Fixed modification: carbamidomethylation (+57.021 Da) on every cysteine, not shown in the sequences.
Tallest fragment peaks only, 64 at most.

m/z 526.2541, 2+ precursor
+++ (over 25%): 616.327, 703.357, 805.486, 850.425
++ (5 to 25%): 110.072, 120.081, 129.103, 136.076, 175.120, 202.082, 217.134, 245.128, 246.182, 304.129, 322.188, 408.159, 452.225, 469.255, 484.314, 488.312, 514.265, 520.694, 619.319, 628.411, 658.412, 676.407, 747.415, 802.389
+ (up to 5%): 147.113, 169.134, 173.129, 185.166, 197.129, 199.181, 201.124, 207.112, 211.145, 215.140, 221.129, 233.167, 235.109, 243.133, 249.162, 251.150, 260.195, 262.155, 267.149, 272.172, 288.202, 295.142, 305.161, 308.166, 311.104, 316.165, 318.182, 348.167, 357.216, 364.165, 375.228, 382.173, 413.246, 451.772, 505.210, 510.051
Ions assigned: y1 +R = 175.120; y2 +F = 322.188; y3 +F = 469.255; y4 +F = 616.327; y5 +S = 703.357; y6 +F = 850.425; b2 +SN = 202.082; y2-NH3 = 305.161; y3-NH3 = 452.225; internal FS-CO = 207.112; internal FS = 235.109; internal FF-CO = 267.149; internal FF = 295.142; imm(F) = 120.081
Peptide call: SNFSFFFR
Probability correct: 0.99
Modifications: none
Formula: C52H66N12O12
Share of listed intensity explained: 52%
Backbone bonds with an ion: 6 of 7
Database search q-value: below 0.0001
From protein: Bromodomain-containing protein (BN1205_031620, V4ZFE9)
Residues: 988-995
Measured neutral mass: 1050.494 Da
Residues whose order the peaks leave open: S1-N2
Likely interfering peptide: FPFAVLEVK, charge 2, m/z 525.31; its peaks: y1 = 147.113; b2 = 245.128; y2 = 246.182; y3 = 375.228; y4 = 488.312; y6 = 658.412; y7 = 805.486

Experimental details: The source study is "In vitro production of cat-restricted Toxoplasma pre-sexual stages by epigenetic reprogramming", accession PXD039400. The study covers Homo sapiens and Toxoplasma gondii RH. The sample: strain: RH AP2XII-1 mAID / AP2XI-2 mAID; material: infected human foreskin fibroblast cells; genotype: AP2XII-1 and AP2XI-2 conditional double knockdown (auxin-inducible degron); treatment: indole-3-acetic acid (AP2 depletion); time: 48 h; medium: DMEM with 10% fetal bovine serum. The proteins underwent trypsin digestion. Measured on Q Exactive HF.